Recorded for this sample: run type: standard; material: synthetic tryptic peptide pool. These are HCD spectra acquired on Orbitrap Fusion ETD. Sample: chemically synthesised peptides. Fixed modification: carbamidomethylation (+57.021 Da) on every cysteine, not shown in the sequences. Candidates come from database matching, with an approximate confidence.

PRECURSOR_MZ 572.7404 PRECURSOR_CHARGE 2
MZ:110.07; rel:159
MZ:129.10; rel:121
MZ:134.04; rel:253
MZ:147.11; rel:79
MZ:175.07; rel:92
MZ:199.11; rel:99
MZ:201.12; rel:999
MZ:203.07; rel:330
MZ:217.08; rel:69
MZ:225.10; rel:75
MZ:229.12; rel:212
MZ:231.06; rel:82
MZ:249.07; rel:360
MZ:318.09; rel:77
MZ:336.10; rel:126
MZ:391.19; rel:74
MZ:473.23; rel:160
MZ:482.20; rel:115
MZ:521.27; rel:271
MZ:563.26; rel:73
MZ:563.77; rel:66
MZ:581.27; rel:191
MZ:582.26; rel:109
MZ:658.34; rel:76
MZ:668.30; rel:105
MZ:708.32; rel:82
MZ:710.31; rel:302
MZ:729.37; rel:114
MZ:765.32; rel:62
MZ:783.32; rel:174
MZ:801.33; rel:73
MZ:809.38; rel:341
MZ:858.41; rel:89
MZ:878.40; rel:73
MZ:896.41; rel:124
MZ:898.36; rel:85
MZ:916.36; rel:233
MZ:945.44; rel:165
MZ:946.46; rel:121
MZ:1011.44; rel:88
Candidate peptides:
#1 DLDTHQVSDD (firm, 99%)
Modifications: none
Elemental formula: C45H69N13O22
Precursor error: -1.5 ppm
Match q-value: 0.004
Neutral mass: 1143.466 Da
Peak assignments: 110.07 is imm. H, 134.04 is y1, 175.07 is int(SD-CO), 201.12 is a2, 203.07 is int(SD), 217.08 is int(DT), 229.12 is b2, 231.06 is y2-H2O, 249.07 is y2, 318.09 is y3-H2O, 336.10 is y3, 482.20 is int(DTHQ), 582.26 is b5, 710.31 is b6, 783.32 is y7-H2O, 801.33 is y7, 809.38 is b7, 878.40 is b8-H2O, 896.41 is b8, 898.36 is y8-H2O, 916.36 is y8, 1011.44 is b9